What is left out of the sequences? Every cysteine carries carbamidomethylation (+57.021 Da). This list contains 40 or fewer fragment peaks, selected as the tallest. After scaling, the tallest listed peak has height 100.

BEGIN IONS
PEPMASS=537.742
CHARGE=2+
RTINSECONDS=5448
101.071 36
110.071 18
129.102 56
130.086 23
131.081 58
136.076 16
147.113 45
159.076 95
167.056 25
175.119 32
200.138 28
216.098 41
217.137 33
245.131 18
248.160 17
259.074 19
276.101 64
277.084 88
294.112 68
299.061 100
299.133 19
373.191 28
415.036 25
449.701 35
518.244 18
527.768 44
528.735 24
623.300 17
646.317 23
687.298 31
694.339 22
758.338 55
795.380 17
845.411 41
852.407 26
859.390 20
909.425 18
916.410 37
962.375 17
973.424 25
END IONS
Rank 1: TGGTAEM[+15.9949]YTK, probability 0.99
Modifications: oxidation on M7; Monoisotopic mass: 1073.4699 Da; Intensity explained: 48%; Protein match: Ribosyldihydronicotinamide dehydrogenase [quinone] (NQO2, P16083); Precursor neutral mass: 1073.469 Da; Order taken from the database: E6-Y8
Ions assigned:
y1-H2O	129.10
y1-NH3	130.09
a2	131.08
imm. Y	136.08
y1	147.11
b2	159.08
b3	216.10
y2	248.16
b4-H2O	299.13
y8-H2O++	449.70
precursor-H2O++	528.74
y5-CH4SO	623.30
y5	687.30
y6-CH4SO	694.34
y6	758.34
y8-CH4SO	852.41
y7	859.39
y9-CH4SO	909.43
y8	916.41
y9	973.42

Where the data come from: The sample analysed here came from Homo sapiens. Kinase enrichment with multidrug inhibitor beads (MIB), tryptic digestion, LC-MS/MS on a 2 m monolithic silica-C18 column with a Q Exactive, data-dependent acquisition. Experimental condition: extract: multidrug inhibitor bead kinase enrichment; method: 2 m monolithic silica-C18 column, Q Exactive. Ions fragmented via HCD.